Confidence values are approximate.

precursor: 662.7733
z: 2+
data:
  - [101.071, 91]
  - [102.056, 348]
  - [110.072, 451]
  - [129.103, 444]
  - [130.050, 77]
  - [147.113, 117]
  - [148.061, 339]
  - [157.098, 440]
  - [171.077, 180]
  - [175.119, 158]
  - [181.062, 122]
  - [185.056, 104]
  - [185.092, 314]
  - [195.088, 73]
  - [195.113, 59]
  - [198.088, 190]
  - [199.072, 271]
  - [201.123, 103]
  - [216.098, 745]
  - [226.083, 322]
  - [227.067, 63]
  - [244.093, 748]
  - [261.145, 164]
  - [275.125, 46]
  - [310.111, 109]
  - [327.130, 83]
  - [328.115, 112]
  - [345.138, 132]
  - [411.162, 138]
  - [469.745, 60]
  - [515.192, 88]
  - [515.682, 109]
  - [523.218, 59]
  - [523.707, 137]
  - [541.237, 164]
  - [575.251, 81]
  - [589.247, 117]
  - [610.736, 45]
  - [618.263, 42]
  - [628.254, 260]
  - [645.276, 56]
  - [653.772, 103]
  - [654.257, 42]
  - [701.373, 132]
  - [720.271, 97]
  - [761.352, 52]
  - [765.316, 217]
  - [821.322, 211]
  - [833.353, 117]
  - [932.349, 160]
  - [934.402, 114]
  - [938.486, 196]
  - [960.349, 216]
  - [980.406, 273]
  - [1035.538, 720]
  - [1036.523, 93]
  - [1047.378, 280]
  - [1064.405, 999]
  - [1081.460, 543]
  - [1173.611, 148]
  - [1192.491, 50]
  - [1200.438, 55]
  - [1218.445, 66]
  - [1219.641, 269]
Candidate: NETSQHHDDLE
Assignment confidence: 99%
Alternatives: none
Mods: none
Chemical formula: C52H77N17O24
Monoisotopic mass: 1323.5327 Da
Share of listed intensity explained: 55%
Cleavages seen: 6 of 10
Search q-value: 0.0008
Protein: Vimentin (Vim, P20152)
Protein's organism: Mus musculus
Measured neutral mass: 1323.532 Da
Ion assignments: immonium Q = 101.07 | immonium E = 102.06 | immonium H = 110.07 | y1-H2O = 130.05 | y1 = 148.06 | a2 = 216.10 | b2-H2O = 226.08 | b2-NH3 = 227.07 | b2 = 244.09 | y2 = 261.15 | internal HH = 275.13 | b3-H2O = 327.13 | b3-NH3 = 328.12 | b3 = 345.14 | b9-H2O++ = 523.71 | y9++ = 541.24 | b10++ = 589.25 | y5 = 628.25 | parent-H2O++ = 653.77 | parent-NH3++ = 654.26 | y6 = 765.32 | b8-NH3 = 932.35 | y8 = 980.41 | b9-NH3 = 1047.38 | b9 = 1064.41 | y9 = 1081.46 | y10-H2O = 1192.49

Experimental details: Species: Mus musculus. Experimental condition: strain: NOD; material: pancreatic islets. The proteins had been digested by trypsin. These spectra were measured on timsTOF. Fragment peaks have been charge-reduced to 1+ wherever their charge could be determined.